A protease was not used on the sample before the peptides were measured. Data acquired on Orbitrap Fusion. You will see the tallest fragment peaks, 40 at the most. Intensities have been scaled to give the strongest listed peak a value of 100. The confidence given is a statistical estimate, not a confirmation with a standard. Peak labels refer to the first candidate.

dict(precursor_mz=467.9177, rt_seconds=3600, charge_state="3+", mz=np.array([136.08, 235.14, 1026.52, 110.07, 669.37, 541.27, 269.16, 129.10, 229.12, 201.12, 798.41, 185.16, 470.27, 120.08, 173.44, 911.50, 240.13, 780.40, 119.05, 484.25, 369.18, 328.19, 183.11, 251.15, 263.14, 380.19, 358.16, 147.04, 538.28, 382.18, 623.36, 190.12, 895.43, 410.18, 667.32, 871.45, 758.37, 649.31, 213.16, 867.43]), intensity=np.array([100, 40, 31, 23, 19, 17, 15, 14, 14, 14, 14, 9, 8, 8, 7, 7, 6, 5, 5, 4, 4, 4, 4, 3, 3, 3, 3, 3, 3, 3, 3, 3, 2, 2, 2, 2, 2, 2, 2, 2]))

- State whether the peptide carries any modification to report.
  No, none to report.

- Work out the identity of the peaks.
  110.07 (immonium H), 136.08 (immonium Y), 185.16 (internal VI-CO), 201.12 (internal ID-CO), 213.16 (internal VI), 229.12 (internal ID), 235.14 (a2), 251.15 (y2-H2O), 263.14 (b2), 269.16 (y2), 328.19 (internal VID), 358.16 (internal DLE), 380.19 (y3-NH3), 410.18 (internal GSQH), 484.25 (y4), 541.27 (y5), 669.37 (y6), 780.40 (y7-H2O), 798.41 (y7), 911.50 (y8), 1026.52 (y9)

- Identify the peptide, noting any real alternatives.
  YVIDLEKGSQHL
Estimated probability: 99%
Other possibilities: none found

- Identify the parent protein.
  DNA replication complex GINS protein SLD5 (GINS4, Q9BRT9), residues 194 to 205.